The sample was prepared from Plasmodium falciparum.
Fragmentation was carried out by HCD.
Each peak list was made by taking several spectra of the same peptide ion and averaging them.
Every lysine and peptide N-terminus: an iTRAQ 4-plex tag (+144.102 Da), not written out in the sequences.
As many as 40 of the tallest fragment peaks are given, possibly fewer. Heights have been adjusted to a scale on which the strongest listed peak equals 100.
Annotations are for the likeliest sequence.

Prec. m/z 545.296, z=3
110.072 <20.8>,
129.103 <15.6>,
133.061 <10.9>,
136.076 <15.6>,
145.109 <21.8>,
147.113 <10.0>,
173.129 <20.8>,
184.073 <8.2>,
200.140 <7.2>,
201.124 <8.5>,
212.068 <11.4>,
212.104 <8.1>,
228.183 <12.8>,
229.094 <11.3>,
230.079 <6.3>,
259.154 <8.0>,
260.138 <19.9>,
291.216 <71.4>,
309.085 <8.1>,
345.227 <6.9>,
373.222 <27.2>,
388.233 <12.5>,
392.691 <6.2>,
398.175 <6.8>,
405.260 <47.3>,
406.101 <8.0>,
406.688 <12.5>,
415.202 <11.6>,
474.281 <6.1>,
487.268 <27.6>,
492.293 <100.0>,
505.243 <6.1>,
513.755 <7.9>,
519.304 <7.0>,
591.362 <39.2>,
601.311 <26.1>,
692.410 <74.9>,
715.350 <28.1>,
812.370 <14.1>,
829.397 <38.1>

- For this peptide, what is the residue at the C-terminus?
  K (lysine).

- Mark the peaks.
  intact tag: 145.109
TV-28 internal: 173.129
TV internal: 201.124
NN internal: 229.094
b1: 260.138
y1: 291.216
a2: 345.227
b2: 373.222
y2-17: 388.233
y2: 405.260
y3-18: 474.281
b3: 487.268
y3: 492.293
y4: 591.362
b4: 601.311
y5: 692.410
b5: 715.350
b6-17: 812.370
b6: 829.397

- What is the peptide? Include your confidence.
  #1 DINNNNITVSNK (secure)